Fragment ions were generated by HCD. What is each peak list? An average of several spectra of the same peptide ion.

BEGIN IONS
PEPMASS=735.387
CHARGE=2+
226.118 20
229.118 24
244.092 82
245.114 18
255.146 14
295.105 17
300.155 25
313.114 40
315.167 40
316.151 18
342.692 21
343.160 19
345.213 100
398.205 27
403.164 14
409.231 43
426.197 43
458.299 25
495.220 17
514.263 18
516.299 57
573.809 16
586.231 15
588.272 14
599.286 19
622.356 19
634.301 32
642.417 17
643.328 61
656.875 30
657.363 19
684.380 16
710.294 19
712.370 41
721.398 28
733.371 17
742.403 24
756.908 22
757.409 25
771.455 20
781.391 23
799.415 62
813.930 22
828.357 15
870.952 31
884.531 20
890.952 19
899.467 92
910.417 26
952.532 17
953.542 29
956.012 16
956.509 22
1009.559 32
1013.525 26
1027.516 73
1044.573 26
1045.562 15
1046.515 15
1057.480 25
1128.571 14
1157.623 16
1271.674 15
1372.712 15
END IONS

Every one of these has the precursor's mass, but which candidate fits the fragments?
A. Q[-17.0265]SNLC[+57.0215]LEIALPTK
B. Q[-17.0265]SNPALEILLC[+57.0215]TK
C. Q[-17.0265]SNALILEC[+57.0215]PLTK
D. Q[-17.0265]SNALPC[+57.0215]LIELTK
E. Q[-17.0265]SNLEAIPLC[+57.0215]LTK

Final answer: A, Q[-17.0265]SNLC[+57.0215]LEIALPTK.

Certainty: very strong
Identified fragments:
- y3, 345.213
- y4, 458.299
- y6, 642.417
- y7, 771.455
- y8, 884.531
- y9, 1044.573
- y10, 1157.623
- y11, 1271.674
- b3, 313.114
- b4, 426.197
- b5, 586.231
- b7, 828.357
- y9-17, 1027.516
- y9-17(2+), 514.263
- b3-18, 295.105
- a4, 398.205
- int SNL, 315.167
- int C[+57.0215]LE, 403.164
- y9 M+1, 1045.562